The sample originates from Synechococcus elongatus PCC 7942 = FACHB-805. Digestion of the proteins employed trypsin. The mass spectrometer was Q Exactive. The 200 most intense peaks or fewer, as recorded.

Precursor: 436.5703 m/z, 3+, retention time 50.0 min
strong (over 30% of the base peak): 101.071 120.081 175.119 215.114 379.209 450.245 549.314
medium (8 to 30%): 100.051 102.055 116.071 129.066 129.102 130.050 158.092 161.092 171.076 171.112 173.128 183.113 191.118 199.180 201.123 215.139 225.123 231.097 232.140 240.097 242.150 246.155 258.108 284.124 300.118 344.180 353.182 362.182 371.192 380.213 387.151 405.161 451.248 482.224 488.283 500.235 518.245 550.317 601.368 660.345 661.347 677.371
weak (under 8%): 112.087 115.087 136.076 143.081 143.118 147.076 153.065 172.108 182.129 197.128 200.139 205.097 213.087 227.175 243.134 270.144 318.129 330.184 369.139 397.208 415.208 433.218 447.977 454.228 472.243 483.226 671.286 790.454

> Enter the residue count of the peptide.
Its length is 12 residues.

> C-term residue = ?
The residue is arginine (R).

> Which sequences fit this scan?
LSSTELQVAFGR (secure, 99%)

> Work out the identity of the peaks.
175.119,y1
232.140,y2
379.209,y3
450.245,y4
549.314,y5
677.371,y6
790.454,y7
201.123,b2
518.245,b5
158.092,y1-NH3
215.114,y2-NH3
362.182,y3-NH3
433.218,y4-NH3
660.345,y6-NH3
183.113,b2-H2O
270.144,b3-H2O
371.192,b4-H2O
500.235,b5-H2O
173.128,a2
143.118,int(VA-CO)
171.112,int(VA)
205.097,int(FG)
213.087,int(TE-H2O)
215.139,int(EL-CO)
225.123,int(EL-H2O)
231.097,int(TE)
242.150,int(LQ)
243.134,int(EL)
300.118,int(STE-H2O)
318.129,int(STE)
344.180,int(TEL)
405.161,int(SSTE)
472.243,int(TELQ)
101.071,imm Q
102.055,imm E
112.087,imm R-NH3
120.081,imm F
380.213,y3 iso1
451.248,y4 iso1
550.317,y5 iso1
661.347,y6-NH3 iso1

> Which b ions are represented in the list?
b2 and b5.

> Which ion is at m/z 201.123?
m/z 201.123 is labelled b2, which refers to the first 2 residues (LS), charge 1+.

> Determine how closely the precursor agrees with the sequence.
m/z calculated: 436.5700. Resulting error: +0.7 ppm.